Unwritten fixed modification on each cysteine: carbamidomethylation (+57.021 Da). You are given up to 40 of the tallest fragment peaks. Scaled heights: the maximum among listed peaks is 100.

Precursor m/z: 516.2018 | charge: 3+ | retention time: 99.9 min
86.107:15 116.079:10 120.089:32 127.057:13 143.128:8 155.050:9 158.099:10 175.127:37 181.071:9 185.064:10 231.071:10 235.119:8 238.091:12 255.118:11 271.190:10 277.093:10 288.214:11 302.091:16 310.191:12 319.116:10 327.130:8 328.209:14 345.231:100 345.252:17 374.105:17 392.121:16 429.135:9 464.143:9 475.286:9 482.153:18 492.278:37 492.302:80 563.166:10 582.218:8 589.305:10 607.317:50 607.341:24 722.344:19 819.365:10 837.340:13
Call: GNM(ox)EDM(ox)DDDFGLR (90%)
Mass error: +8.0 ppm
Share of listed intensity explained: 38%
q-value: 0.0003
Annotation:
345.231,y(3)
492.302,y(4)
607.317,y(5)
722.344,y(6)
563.166,b(5)
589.305,y(5)-H2O
819.365,y(7)-H2O

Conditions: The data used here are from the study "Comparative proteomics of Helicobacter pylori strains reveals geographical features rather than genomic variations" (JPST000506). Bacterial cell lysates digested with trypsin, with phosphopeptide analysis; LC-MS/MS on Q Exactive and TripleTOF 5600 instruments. Sample details: organism: Helicobacter pylori. The digesting enzyme was trypsin.